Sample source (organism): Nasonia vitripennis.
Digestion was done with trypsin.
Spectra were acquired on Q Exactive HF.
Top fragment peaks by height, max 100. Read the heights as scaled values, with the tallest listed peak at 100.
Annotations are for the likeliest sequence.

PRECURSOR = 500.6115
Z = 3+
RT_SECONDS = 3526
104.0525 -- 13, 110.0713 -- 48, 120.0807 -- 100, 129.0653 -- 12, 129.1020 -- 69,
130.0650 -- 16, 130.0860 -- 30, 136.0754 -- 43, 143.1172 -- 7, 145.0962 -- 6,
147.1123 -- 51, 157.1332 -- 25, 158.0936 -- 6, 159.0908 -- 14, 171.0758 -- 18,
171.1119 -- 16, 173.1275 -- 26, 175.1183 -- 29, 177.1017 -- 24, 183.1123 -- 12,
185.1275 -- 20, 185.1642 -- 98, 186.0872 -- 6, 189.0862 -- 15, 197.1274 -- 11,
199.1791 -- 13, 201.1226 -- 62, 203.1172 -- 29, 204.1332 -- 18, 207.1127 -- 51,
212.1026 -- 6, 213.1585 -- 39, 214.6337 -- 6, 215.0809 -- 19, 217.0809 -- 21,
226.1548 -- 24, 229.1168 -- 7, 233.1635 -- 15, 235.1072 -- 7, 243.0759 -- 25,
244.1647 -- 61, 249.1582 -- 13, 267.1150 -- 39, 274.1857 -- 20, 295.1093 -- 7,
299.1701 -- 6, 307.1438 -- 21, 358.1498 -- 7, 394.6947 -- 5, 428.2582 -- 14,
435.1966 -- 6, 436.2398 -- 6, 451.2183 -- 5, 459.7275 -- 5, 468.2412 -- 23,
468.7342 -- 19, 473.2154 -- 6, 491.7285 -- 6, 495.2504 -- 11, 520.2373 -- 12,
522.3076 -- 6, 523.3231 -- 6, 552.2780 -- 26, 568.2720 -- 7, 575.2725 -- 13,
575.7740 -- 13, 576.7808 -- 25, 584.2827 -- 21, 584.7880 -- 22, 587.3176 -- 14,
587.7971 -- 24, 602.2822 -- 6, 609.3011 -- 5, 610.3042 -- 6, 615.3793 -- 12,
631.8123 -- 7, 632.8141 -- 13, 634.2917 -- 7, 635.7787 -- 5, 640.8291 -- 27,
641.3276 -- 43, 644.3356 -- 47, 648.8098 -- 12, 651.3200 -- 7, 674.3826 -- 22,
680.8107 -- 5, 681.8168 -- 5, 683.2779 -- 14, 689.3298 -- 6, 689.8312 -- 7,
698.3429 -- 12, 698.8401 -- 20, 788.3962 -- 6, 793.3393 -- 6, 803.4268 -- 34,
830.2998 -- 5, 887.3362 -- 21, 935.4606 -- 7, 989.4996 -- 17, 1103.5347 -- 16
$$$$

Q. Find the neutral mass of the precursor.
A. From (m/z − 1.00728) × 3 we get 1498.813 Da.

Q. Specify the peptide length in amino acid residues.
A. 12 residues in total.

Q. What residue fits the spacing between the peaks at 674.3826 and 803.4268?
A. Between the peaks lies a gap of 129.0442, matching glutamate (E), for which the residue mass is 129.0426.

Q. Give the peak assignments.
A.
185.1642 a2
644.3356 y10^2
213.1585 b2
803.4268 y6
175.1183 y1
552.2780 y8^2
587.7971 y9^2
674.3826 y5
989.4996 y7
1103.5347 y8
159.0908 imm. W
495.2504 y7^2
158.0936 y1-17

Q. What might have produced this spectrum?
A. IVLANWEELKER 0.99

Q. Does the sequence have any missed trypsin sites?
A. Total missed: 1 (after K10).

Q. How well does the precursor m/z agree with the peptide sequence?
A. The expected m/z is 500.6121, making the error -1.1 ppm.

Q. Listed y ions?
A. y1, y5, y6, y7, y8, y9 and y10.